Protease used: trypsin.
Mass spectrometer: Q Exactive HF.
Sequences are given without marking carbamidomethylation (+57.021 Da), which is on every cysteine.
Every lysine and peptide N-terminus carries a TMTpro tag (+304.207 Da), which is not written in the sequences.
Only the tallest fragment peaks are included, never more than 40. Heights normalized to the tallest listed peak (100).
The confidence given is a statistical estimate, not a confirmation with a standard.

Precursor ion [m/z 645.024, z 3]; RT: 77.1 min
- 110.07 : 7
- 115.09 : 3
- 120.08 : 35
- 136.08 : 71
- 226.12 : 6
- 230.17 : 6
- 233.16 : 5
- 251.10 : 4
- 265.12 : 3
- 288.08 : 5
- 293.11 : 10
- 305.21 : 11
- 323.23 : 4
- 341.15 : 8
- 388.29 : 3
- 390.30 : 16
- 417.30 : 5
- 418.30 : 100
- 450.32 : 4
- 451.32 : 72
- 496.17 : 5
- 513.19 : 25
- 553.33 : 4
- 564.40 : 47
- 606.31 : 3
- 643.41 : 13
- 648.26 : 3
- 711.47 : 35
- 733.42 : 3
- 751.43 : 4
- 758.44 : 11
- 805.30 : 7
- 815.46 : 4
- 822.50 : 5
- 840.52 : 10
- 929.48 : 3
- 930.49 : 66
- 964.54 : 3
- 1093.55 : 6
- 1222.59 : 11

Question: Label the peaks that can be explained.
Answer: 418.30 (b1), 451.32 (y1), 136.08 (imm. Y), 930.49 (b6), 564.40 (y2), 711.47 (y3), 120.08 (imm. F), 513.19 (internal PQDGD), 390.30 (a1), 643.41 (b3), 305.21 (intact tag), 1222.59 (b8), 758.44 (b4), 293.11 (internal YE), 840.52 (y4), 341.15 (internal PQD), 1093.55 (b7), 226.12 (internal PQ), 288.08 (internal DGD), 822.50 (y4-H2O), 815.46 (b5), 265.12 (internal YE-CO)

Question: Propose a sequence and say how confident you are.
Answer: IPQDGDYEFLK
Conf.: very high, 99%

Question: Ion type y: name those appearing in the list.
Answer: y1, y2, y3 and y4.

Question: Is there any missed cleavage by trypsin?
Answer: It has none.

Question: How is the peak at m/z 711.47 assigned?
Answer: m/z: 711.47 | Ion: y3 | Description: the last 3 residues (FLK), charge 1+

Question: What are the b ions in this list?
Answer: b1, b3, b4, b5, b6, b7 and b8.